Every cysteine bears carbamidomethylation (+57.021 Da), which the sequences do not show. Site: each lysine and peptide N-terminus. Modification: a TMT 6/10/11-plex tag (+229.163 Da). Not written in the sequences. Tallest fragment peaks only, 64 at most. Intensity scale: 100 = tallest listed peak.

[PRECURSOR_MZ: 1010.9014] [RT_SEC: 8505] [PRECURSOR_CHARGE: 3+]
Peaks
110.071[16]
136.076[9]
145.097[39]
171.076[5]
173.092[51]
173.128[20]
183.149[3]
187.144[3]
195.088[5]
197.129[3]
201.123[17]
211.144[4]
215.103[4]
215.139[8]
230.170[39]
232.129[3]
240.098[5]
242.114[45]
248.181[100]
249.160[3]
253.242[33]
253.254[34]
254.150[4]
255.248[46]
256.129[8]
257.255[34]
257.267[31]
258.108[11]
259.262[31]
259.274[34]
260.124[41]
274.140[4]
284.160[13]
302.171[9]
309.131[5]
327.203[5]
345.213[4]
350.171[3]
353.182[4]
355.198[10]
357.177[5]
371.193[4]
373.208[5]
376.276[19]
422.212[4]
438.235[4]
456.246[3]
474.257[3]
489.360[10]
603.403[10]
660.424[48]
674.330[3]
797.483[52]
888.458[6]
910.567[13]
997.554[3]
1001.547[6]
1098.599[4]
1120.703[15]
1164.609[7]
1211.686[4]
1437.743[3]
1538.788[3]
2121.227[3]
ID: TASLTSSVYLTLSENNPLIHGNLK
Probability: 0.90
PTMs: only the fixed ones
Share of listed intensity explained: 23%
Cleavages seen: 7 of 23
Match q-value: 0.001
Measured neutral mass: 3029.682 Da
Peak identities:
376.276	y1
489.360	y2
603.403	y3
660.424	y4
797.483	y5
910.567	y6
1120.703	y8
110.071	imm. H
136.076	imm. Y
230.170	whole tag

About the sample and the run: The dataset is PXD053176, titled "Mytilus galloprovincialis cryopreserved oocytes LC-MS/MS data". Taxonomy: Mytilus galloprovincialis. The sample: material: oocytes; multiplexed conditions: seawater control, DMSO 1.5 M, ethylene glycol 1.5 M, each cryoprotectant with flash freezing or monitored slow freezing; fraction: 7. The protein sample was treated with trypsin for digestion. The instrument was LTQ Orbitrap Elite.